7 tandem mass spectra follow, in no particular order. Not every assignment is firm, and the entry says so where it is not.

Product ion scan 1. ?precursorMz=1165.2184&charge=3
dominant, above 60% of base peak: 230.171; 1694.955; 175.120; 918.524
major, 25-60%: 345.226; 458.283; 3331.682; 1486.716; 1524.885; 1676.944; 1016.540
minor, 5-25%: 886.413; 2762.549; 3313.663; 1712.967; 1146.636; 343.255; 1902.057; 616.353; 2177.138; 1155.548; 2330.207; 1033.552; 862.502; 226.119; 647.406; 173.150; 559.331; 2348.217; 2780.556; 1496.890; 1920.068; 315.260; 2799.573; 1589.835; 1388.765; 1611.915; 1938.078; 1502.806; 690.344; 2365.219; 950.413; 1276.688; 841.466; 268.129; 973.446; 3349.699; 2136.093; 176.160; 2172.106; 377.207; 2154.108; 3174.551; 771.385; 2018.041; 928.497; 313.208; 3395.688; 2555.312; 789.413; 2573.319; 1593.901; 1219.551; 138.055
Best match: [TMT6plex]-M[Oxidation]TNNEDS[Phospho]LSPTSSTLSNLELDAAEK[TMT6plex]DR isolated at M+1 [low, 50%] or [TMT6plex]-M[Oxidation]TNNEDSLS[Phospho]PTSSTLSNLELDAAEK[TMT6plex]DR isolated at M+1 [very low, 25%] or [TMT6plex]-M[Oxidation]T[Phospho]NNEDSLSPTSSTLSNLELDAAEK[TMT6plex]DR isolated at M+1 [very low, 5%]
Ion assignments (first sequence):
| m/z | ion |
|---|---|
| 175.12 | y1 |
| 647.41 | y3 |
| 918.52 | y6 |
| 1033.55 | y7 |
| 1146.64 | y8 |
| 1388.77 | y10 |
| 1502.81 | y11 |
| 1589.84 | y12 |
| 377.21 | b1 |
| 950.41 | b6 |
| 771.39 | b5-CH4SO |
| 886.41 | b6-CH4SO |
| 1219.55 | b9-H3PO4 |
| 230.17 | cleaved tag |

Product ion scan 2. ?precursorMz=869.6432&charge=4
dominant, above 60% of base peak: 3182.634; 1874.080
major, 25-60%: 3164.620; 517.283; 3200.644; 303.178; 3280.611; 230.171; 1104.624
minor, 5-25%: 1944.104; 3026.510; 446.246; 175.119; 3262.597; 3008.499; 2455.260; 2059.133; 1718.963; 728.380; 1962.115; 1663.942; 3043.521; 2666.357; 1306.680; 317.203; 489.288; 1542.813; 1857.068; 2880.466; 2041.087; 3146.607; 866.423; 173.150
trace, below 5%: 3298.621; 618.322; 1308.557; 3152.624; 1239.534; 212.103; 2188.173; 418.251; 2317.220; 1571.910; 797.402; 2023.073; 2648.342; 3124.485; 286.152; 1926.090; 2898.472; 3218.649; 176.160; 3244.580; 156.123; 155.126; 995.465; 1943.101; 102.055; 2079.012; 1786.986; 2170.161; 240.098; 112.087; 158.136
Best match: [TMT6plex]-SEAPNS[Phospho]S[Phospho]EEDS[Phospho]PIK[TMT6plex]SDK[TMT6plex]ESVEQR [fairly high, 95%]
PTMs: a TMT 6/10/11-plex tag on the N-terminus, phosphorylation on S6, phosphorylation on S7, phosphorylation on S11, a TMT 6/10/11-plex tag on K14 and a TMT 6/10/11-plex tag on K17; Precursor error: -0.4 ppm
Ion assignments:
| m/z | ion |
|---|---|
| 175.12 | y1 |
| 303.18 | y2 |
| 618.32 | y5 |
| 1104.62 | y7 |
| 1306.68 | y9 |
| 1663.94 | y10 |
| 1874.08 | y12 |
| 2041.09 | y13 |
| 317.20 | b1 |
| 446.25 | b2 |
| 517.28 | b3 |
| 728.38 | b5 |
| 286.15 | y2-NH3 |
| 1857.07 | y12-NH3 |
| 1943.10 | y13-H3PO4 |
| 2023.07 | y13-H2O |
| 797.40 | b6-H3PO4 |
| 418.25 | a2 |
| 489.29 | a3 |
| 102.06 | Imm-E |
| 112.09 | Imm-R-NH3 |
| 230.17 | cleaved tag |

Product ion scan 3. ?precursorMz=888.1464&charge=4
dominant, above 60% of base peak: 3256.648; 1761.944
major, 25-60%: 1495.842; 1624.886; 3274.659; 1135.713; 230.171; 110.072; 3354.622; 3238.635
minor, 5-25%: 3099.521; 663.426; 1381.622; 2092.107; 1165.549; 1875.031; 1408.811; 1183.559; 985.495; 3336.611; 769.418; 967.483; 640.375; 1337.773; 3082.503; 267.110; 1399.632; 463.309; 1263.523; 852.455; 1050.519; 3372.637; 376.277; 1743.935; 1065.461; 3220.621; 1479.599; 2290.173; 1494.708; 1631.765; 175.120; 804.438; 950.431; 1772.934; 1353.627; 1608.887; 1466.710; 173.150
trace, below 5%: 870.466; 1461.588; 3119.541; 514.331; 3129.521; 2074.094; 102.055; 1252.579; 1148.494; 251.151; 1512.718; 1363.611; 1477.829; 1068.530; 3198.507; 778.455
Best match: [TMT6plex]-QRGS[Phospho]ETDTDS[Phospho]EIHES[Phospho]ASDK[TMT6plex]DSLSK[TMT6plex] [very low, 35%] or [TMT6plex]-QRGS[Phospho]ETDT[Phospho]DS[Phospho]EIHESASDK[TMT6plex]DSLSK[TMT6plex] [very low, 25%] or [TMT6plex]-QRGS[Phospho]ETDT[Phospho]DSEIHES[Phospho]ASDK[TMT6plex]DSLSK[TMT6plex] [very low, 25%]
Ion assignments (first sequence):
| m/z | ion |
|---|---|
| 376.28 | y1 |
| 463.31 | y2 |
| 663.43 | y4 |
| 778.46 | y5 |
| 1135.71 | y6 |
| 1337.77 | y8 |
| 1408.81 | y9 |
| 514.33 | b2 |
| 1477.83 | y10-H3PO4 |
| 1743.94 | y12-H3PO4 |
| 640.38 | b4-H3PO4 |
| 769.42 | b5-H3PO4 |
| 870.47 | b6-H3PO4 |
| 950.43 | b6-H2O |
| 985.50 | b7-H3PO4 |
| 1065.46 | b7-H2O |
| 102.06 | Imm-E |
| 110.07 | Imm-H |
| 230.17 | cleaved tag |

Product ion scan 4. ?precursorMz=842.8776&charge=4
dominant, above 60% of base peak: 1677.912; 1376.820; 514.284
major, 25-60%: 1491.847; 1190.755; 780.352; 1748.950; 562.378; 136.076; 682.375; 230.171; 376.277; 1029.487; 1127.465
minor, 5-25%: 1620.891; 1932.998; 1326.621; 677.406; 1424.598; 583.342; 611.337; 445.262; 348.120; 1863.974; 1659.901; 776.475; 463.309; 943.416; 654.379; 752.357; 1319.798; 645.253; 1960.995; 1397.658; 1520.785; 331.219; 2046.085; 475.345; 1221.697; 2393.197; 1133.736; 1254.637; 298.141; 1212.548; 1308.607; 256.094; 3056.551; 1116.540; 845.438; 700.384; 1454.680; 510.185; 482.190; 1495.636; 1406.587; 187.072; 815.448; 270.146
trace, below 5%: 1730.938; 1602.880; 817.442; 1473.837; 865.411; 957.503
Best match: [TMT6plex]-TNS[Phospho]PAYS[Phospho]DIS[Phospho]DAGEDGEGK[TMT6plex]VDSVK[TMT6plex] [high, 98%]
PTMs: a TMT 6/10/11-plex tag on the N-terminus, phosphorylation on S3, phosphorylation on S7, phosphorylation on S10, a TMT 6/10/11-plex tag on K19 and a TMT 6/10/11-plex tag on K24; Precursor error: +1.7 ppm
Ion assignments:
| m/z | ion |
|---|---|
| 376.28 | y1 |
| 475.35 | y2 |
| 562.38 | y3 |
| 677.41 | y4 |
| 776.48 | y5 |
| 1133.74 | y6 |
| 1190.76 | y7 |
| 1319.80 | y8 |
| 1376.82 | y9 |
| 1491.85 | y10 |
| 1620.89 | y11 |
| 1677.91 | y12 |
| 1748.95 | y13 |
| 1863.97 | y14 |
| 331.22 | b1 |
| 445.26 | b2 |
| 780.35 | b5 |
| 943.42 | b6 |
| 1473.84 | y10-H2O |
| 1602.88 | y11-H2O |
| 1659.90 | y12-H2O |
| 1730.94 | y13-H2O |
| 1933.00 | y15-H3PO4 |
| 2046.09 | y16-H3PO4 |
| 514.28 | b3-H3PO4 |
| 611.34 | b4-H3PO4 |
| 682.38 | b5-H3PO4 |
| 845.44 | b6-H3PO4 |
| 1127.47 | b8-H3PO4 |
| 752.36 | a5 |
| 187.07 | DA internal |
| 136.08 | Imm-Y |
| 230.17 | cleaved tag |

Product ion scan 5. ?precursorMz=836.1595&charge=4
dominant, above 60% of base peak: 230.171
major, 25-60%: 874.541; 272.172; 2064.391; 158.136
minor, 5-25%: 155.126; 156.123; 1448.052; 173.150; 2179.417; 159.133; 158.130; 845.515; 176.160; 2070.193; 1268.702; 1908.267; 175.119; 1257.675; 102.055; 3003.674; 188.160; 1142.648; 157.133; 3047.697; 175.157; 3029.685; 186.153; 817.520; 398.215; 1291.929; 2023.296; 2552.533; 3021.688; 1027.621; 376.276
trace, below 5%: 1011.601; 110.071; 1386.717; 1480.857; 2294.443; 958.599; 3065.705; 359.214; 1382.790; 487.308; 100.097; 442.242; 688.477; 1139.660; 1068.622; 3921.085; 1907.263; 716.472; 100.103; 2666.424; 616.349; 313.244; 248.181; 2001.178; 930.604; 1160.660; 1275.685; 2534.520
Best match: [TMT6plex]-AK[TMT6plex]TDHGAEIVYK[TMT6plex]S[Phospho]PVVS[Phospho]GDTS[Phospho]PR [fairly high, 85%] or [TMT6plex]-AK[TMT6plex]TDHGAEIVYK[TMT6plex]S[Phospho]PVVS[Phospho]GDT[Phospho]SPR [very low, 5%]
PTMs: a TMT 6/10/11-plex tag on the N-terminus, a TMT 6/10/11-plex tag on K2, a TMT 6/10/11-plex tag on K12, phosphorylation on S13, phosphorylation on S17 and phosphorylation on S21; Precursor error: -0.8 ppm
Ion assignments (first sequence):
| m/z | ion |
|---|---|
| 175.12 | y1 |
| 272.17 | y2 |
| 874.54 | b4 |
| 1011.60 | b5 |
| 1068.62 | b6 |
| 1139.66 | b7 |
| 1268.70 | b8 |
| 1480.86 | b10 |
| 2001.18 | b12 |
| 442.24 | y4-H3PO4 |
| 2070.19 | b13-H3PO4 |
| 102.06 | Imm-E |
| 110.07 | Imm-H |
| 230.17 | cleaved tag |

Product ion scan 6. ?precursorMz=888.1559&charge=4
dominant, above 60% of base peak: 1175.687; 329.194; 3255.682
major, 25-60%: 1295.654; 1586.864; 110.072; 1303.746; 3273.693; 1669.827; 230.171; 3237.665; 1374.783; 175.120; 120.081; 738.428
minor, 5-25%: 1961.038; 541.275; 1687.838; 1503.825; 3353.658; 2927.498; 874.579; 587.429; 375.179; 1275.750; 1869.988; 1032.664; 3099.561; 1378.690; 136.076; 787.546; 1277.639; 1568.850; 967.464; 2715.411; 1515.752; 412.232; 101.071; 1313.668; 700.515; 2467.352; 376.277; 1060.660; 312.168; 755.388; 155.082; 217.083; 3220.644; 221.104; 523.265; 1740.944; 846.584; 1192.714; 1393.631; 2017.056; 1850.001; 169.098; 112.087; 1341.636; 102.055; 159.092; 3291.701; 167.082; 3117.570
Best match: [TMT6plex]-K[TMT6plex]LSSWDQAET[Phospho]PGHT[Phospho]PSLRWDET[Phospho]PGR [high, 98%]
PTMs: a TMT 6/10/11-plex tag on the N-terminus, a TMT 6/10/11-plex tag on K1, phosphorylation on T10, phosphorylation on T14 and phosphorylation on T22; Precursor error: +0.3 ppm
Ion assignments:
| m/z | ion |
|---|---|
| 175.12 | y1 |
| 329.19 | y3 |
| 1393.63 | y11 |
| 587.43 | b1 |
| 700.52 | b2 |
| 787.55 | b3 |
| 874.58 | b4 |
| 1060.66 | b5 |
| 1175.69 | b6 |
| 1303.75 | b7 |
| 1374.78 | b8 |
| 1503.83 | b9 |
| 312.17 | y3-NH3 |
| 412.23 | y4-H3PO4 |
| 541.28 | y5-H3PO4 |
| 1295.65 | y11-H3PO4 |
| 1586.86 | b10-H3PO4 |
| 1740.94 | b12-H3PO4 |
| 846.58 | a4 |
| 1032.66 | a5 |
| 1275.75 | a7 |
| 155.08 | PG internal |
| 755.39 | PSLRWD internal |
| 101.07 | Imm-Q |
| 102.06 | Imm-E |
| 110.07 | Imm-H |
| 112.09 | Imm-R-NH3 |
| 159.09 | Imm-W |
| 230.17 | cleaved tag |

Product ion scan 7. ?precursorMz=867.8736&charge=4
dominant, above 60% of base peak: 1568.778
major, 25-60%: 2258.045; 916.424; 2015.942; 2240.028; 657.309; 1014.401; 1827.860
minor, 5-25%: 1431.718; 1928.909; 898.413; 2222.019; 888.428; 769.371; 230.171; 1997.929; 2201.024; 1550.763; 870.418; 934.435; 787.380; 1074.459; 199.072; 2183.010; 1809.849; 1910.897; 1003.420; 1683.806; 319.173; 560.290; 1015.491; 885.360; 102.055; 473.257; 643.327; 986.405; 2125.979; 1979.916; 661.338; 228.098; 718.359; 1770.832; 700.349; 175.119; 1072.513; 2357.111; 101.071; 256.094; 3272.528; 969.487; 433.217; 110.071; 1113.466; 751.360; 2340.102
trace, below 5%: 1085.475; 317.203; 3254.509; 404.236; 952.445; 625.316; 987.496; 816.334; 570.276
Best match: [TMT6plex]-SSS[Phospho]STGS[Phospho]EVGGQSTGSNHK[TMT6plex]AGSSDSHNSGR isolated at M+1 [very low, 35%] or [TMT6plex]-SSSSTGSEVGGQS[Phospho]T[Phospho]GSN[Deamidated]HK[TMT6plex]AGSSDSHNSGR [very low, 15%] or [TMT6plex]-SSSS[Phospho]TGS[Phospho]EVGGQSTGSNHK[TMT6plex]AGSSDSHNSGR isolated at M+1 [very low, 15%] or [TMT6plex]-SSS[Phospho]STGSEVGGQS[Phospho]TGSNHK[TMT6plex]AGSSDSHNSGR isolated at M+1 [very low, 5%]
Ion assignments (first sequence):
| m/z | ion |
|---|---|
| 175.12 | y1 |
| 319.17 | y3 |
| 433.22 | y4 |
| 570.28 | y5 |
| 657.31 | y6 |
| 1003.42 | y10 |
| 1074.46 | y11 |
| 1431.72 | y12 |
| 1568.78 | y13 |
| 317.20 | b1 |
| 404.24 | b2 |
| 816.33 | b6 |
| 1550.76 | y13-H2O |
| 1809.85 | y16-NH3 |
| 1910.90 | y17-NH3 |
| 1997.93 | y18-NH3 |
| 2125.98 | y19-NH3 |
| 2183.01 | y20-NH3 |
| 2240.03 | y21-NH3 |
| 473.26 | b3-H3PO4 |
| 560.29 | b4-H3PO4 |
| 661.34 | b5-H3PO4 |
| 718.36 | b6-H3PO4 |
| 885.36 | b7-H3PO4 |
| 1014.40 | b8-H3PO4 |
| 1113.47 | b9-H3PO4 |
| 101.07 | Imm-Q |
| 102.06 | Imm-E |
| 110.07 | Imm-H |
| 230.17 | cleaved tag |

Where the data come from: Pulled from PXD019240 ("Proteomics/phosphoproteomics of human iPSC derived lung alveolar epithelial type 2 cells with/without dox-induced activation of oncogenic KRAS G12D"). Source species: Homo sapiens. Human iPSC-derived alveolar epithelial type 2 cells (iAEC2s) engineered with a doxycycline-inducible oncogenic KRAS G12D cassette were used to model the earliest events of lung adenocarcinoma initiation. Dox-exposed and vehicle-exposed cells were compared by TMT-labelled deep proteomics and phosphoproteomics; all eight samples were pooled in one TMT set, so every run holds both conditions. The digest was prepared with trypsin. Acquired on Q Exactive HF-X. The peak lists were processed by MaxQuant, which moves fragments of known charge to their 1+ m/z.